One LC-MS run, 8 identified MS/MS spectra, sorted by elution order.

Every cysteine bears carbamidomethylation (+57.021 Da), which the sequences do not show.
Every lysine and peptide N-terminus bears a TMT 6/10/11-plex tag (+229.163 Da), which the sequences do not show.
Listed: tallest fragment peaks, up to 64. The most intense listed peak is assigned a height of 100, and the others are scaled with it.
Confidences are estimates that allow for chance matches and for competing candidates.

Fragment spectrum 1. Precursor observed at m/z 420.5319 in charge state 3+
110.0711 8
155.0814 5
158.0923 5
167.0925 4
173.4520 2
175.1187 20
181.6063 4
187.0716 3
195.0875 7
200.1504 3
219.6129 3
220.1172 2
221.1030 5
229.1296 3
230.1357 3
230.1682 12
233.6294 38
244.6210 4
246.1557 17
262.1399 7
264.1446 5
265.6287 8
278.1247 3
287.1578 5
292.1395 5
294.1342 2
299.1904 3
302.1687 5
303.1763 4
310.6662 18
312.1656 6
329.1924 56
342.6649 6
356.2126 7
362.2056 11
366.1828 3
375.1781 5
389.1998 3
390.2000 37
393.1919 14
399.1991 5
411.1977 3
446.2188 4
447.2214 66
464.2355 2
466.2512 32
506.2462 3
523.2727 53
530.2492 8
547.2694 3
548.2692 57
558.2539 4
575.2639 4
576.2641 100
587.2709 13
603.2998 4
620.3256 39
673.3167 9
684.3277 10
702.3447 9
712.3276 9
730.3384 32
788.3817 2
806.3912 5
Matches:
#1 CGEPGHM[Oxidation]AR	99%
Fragment annotation:
576.26  b3
447.22  b2
548.27  a3
329.19  y3-64
523.27  y5-64
620.33  y6-64
233.63  y4-64^2
390.20  b1
466.25  y4-64
730.34  b5
175.12  y1
310.67  y6-64^2
246.16  y2
393.19  y3
587.27  y5
230.17  whole tag
362.21  a1
684.33  y6
712.33  b5-18
673.32  b4
702.34  a5
265.63  y4^2
530.25  y4
110.07  imm(H)
195.09  internal-GH
342.66  y6^2
806.39  y8-64
158.09  y1-17
155.08  internal-PG
292.14  internal-PGH
399.20  prec-64^3
375.18  y3-18
558.25  b3-18
167.09  internal-GH-28
187.07  internal-GE
229.13  y2-17

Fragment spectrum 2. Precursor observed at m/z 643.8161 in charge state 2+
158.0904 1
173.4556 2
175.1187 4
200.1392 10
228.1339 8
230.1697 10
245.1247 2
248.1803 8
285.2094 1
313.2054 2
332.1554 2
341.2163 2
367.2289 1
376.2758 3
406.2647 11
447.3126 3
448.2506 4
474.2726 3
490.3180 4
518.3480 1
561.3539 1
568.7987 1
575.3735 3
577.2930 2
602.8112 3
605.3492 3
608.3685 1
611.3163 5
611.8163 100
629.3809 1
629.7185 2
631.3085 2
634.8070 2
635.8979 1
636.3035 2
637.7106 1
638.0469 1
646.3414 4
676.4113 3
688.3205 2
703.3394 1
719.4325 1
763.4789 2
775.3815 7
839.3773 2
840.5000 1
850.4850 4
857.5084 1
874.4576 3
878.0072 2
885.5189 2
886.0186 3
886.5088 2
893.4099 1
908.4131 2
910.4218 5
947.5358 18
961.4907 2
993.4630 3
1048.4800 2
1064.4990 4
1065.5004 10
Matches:
#1 M[Oxidation]FGEEVSSR	90%
Fragment annotation:
611.82  prec-64^2
230.17  whole tag
775.38  b5-64
910.42  y8
175.12  y1
448.25  y4
646.34  b4-64
688.32  y6-18
332.16  y3-17
839.38  b5
245.12  y2-17
634.81  prec-18^2
577.29  y5
158.09  y1-17

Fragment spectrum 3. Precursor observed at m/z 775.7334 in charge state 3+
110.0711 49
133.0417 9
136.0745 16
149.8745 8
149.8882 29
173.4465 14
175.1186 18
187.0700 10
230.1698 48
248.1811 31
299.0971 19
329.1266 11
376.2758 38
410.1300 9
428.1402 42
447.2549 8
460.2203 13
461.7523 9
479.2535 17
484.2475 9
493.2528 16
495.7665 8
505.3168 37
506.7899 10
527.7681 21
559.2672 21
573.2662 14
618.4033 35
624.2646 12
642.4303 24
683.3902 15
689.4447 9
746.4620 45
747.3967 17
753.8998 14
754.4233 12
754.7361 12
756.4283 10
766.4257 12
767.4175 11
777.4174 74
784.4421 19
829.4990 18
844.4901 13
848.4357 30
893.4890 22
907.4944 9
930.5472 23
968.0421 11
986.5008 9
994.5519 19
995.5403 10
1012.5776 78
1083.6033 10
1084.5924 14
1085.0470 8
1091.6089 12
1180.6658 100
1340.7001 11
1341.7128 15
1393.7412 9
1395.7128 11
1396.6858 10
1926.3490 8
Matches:
#1 EM[Oxidation]IQTHCPAPASDIQILR	99%
Fragment annotation:
1180.67  y11
1012.58  y9
110.07  imm(H)
230.17  whole tag
848.44  b5
642.43  y5
784.44  b5-64
994.55  y9-18
175.12  y1
747.40  b4
493.25  b6^2
1341.71  y12 M+1
683.39  b4-64
573.27  b7^2
844.49  y7
329.13  internal-CPA
1340.70  y12
1083.60  y10
995.54  y9-17
506.79  y9^2
133.04  imm(C(cam))
484.25  b6-18^2

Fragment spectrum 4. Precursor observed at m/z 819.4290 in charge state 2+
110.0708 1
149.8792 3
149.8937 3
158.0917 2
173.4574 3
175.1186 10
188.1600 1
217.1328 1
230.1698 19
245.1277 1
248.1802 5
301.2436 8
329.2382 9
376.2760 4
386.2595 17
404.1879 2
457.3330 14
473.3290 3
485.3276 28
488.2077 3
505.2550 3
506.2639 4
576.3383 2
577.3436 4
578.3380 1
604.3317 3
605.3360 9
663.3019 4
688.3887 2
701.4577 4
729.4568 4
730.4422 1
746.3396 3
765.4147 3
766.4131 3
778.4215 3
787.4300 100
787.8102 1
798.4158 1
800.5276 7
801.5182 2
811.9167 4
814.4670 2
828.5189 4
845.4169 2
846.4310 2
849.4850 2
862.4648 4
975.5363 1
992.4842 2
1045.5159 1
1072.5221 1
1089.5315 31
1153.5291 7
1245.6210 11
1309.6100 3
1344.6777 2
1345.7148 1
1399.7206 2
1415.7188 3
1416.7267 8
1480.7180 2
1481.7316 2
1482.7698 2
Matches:
#1 VGVPFVM[Oxidation]GTTGGDR	99%
Fragment annotation:
787.43  prec-64^2
1089.53  y11-64
485.33  b3
230.17  whole tag
386.26  b2
457.33  a3
1245.62  y13-64
175.12  y1
329.24  b1
301.24  a1
1153.53  y11
828.52  b6
663.30  y7
488.21  y5-17
746.34  y8-64
1309.61  y13
404.19  y4
992.48  y10-64
158.09  y1-17

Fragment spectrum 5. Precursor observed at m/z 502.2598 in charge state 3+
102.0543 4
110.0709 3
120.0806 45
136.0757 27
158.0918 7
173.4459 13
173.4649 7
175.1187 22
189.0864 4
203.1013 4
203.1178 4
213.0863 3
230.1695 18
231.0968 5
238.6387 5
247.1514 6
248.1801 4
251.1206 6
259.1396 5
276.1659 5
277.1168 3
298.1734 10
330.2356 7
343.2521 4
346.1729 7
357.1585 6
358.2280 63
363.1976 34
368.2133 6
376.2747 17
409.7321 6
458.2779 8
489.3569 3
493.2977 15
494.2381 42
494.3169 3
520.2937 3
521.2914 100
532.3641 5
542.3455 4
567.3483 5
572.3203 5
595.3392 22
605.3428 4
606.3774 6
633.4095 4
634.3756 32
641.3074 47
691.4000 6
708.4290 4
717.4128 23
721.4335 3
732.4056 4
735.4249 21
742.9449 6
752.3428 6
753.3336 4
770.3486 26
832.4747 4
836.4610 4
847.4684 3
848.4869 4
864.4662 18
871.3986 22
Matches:
#1 QYLTEFMSTR	99%
Fragment annotation:
521.29  b2
358.23  b1
641.31  y5
120.08  imm(F)
494.24  y4
363.20  y3
634.38  b3
136.08  imm(Y)
770.35  y6
717.41  b4-18
871.40  y7
175.12  y1
735.42  b4
230.17  whole tag
864.47  b5
493.30  a2
330.24  a1
158.09  y1-17
346.17  y3-17
752.34  y6-18
606.38  a3
231.10  internal-TE
259.14  y2-17
276.17  y2
102.05  imm(E)
189.09  internal-ST
203.10  internal-TE-28
277.12  internal-EF
213.09  internal-TE-18

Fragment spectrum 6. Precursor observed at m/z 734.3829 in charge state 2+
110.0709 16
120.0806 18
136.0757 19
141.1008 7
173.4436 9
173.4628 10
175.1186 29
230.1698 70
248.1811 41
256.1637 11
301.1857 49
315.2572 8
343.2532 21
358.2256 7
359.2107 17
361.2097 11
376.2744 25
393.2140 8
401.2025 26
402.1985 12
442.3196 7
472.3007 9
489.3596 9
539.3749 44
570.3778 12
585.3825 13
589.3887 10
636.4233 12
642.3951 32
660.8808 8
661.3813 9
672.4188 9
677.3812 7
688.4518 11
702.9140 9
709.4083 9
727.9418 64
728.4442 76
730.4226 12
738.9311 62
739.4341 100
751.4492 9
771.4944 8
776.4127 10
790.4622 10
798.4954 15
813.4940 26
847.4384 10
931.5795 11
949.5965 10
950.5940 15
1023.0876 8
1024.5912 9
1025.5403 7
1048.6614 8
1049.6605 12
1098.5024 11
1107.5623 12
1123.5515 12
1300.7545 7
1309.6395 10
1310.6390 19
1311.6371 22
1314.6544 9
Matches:
#1 MAALCAFEVAR	90%
Fragment annotation:
230.17  whole tag
175.12  y1
120.08  imm(F)
1123.55  b8
1107.56  y10
361.21  b1
776.41  b5
847.44  b6

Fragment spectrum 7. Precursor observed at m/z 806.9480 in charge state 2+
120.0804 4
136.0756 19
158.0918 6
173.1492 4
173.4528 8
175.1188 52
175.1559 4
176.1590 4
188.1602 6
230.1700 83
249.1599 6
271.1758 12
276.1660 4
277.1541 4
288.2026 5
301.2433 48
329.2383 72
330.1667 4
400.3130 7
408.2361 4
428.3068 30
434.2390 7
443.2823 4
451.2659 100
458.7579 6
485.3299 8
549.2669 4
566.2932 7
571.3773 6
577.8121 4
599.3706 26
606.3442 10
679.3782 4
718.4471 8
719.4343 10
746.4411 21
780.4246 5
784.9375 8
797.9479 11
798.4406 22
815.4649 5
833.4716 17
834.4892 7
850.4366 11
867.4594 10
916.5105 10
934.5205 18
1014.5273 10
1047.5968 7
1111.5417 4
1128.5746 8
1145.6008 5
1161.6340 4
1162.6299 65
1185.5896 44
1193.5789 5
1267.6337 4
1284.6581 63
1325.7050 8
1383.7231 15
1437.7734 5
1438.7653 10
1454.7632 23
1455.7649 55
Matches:
#1 VVGNFSTLDYLR	99%
Fragment annotation:
451.27  y3
230.17  whole tag
329.24  b1
1162.63  b9
1284.66  y11
175.12  y1
301.24  a1
1185.59  y10
428.31  b2
599.37  b4
798.44  prec-17^2
746.44  b5
136.08  imm(Y)
934.52  b7
833.47  b6
271.18  y2-17
797.95  prec-18^2
850.44  y7-17
867.46  y7
1438.77  b11
916.51  b7-18
1014.53  y8
485.33  b3
718.45  a5
1128.57  y9
1325.71  b10
400.31  a2
566.29  y4
1047.60  b8
249.16  internal-YL-28
158.09  y1-17
571.38  a4
1145.60  b9-17
780.42  y6
815.46  b6-18
288.20  y2
679.38  y5
330.17  internal-TLD
1111.54  y9-17
549.27  y4-17
120.08  imm(F)
1267.63  y11-17
277.15  internal-YL

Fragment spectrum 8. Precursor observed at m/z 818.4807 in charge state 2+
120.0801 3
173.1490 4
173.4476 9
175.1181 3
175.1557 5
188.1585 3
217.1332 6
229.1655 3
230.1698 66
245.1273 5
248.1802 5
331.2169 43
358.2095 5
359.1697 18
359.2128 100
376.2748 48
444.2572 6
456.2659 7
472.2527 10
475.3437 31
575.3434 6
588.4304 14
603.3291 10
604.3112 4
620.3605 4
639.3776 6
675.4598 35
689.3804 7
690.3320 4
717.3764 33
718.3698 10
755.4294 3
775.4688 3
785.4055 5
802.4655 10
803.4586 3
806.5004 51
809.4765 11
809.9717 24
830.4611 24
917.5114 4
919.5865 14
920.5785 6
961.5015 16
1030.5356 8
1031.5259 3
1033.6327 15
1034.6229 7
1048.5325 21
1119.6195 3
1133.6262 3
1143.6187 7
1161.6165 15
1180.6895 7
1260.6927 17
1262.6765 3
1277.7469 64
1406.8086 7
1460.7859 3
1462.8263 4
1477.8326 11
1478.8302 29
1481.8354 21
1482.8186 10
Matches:
#1 EPFNIMSIVK	99%
Fragment annotation:
359.21  b1
230.17  whole tag
1277.75  y9
806.50  y5
376.27  y1
331.22  a1
675.46  y4
717.38  b4
475.34  y2
809.97  prec-17^2
830.46  b5
1048.53  b7
359.17  internal-PFN
1260.69  b9
961.50  b6
1161.62  b8
1033.63  y7
919.59  y6
588.43  y3
809.48  prec-18^2
802.47  a5
472.25  internal-PFNI
603.33  b3
689.38  a4
1180.69  y8
456.27  b2
217.13  internal-PF-28
575.34  a3
639.38  y9^2
245.13  internal-PF
690.33  internal-PFNIMS
120.08  imm(F)
1133.63  a8

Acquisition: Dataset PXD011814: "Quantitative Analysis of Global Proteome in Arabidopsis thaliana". Species of origin: Arabidopsis thaliana. The digest was prepared with trypsin. The spectra come from Q Exactive, and fragmentation was by HCD.